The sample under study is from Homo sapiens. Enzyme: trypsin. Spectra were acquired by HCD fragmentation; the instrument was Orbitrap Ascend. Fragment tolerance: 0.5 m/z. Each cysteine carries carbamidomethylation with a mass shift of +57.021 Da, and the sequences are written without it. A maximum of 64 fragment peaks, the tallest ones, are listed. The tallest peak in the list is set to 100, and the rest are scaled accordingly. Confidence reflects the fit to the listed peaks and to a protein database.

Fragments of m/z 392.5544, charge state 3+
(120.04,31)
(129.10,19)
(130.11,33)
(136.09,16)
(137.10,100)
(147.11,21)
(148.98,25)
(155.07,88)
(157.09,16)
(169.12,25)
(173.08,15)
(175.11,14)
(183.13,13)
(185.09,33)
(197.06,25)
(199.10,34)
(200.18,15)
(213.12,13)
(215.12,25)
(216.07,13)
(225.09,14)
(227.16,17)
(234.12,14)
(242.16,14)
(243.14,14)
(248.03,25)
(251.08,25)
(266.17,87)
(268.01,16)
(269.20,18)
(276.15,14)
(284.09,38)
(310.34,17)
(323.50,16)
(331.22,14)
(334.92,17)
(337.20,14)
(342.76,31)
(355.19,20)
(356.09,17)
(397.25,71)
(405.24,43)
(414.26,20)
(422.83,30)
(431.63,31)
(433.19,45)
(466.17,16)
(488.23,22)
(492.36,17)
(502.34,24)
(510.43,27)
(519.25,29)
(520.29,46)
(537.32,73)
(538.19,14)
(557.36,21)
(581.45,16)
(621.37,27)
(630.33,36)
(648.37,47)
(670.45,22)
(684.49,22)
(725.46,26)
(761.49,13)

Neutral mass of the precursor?
(m/z − 1.00728) × 3 = 1174.641 Da.

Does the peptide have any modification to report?
Yes: a heavy SILAC label on K10.

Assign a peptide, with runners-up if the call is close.
1. EAIHSQLLEK[+8.0142] (confidence 99%)

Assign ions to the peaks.
ion	m/z
y1	155.07
y2	284.09
y3	397.25
y3^2	199.10
y4	510.43
y6	725.46
y7^2	431.63
y8^2	488.23
y1-18	137.10
y4-18	492.36
b2-18	183.13
b4-18	433.19
a2	173.08

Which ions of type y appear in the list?
y1, y2, y3, y4, y6, y7 and y8.

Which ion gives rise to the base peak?
Peak m/z 137.10 -> y1-18: the last residue (K), charge 1+ after loss of water.

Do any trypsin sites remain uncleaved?
None present.

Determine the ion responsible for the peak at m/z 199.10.
That peak, m/z 199.10, is y3^2: the last 3 residues (LEK), charge 2+.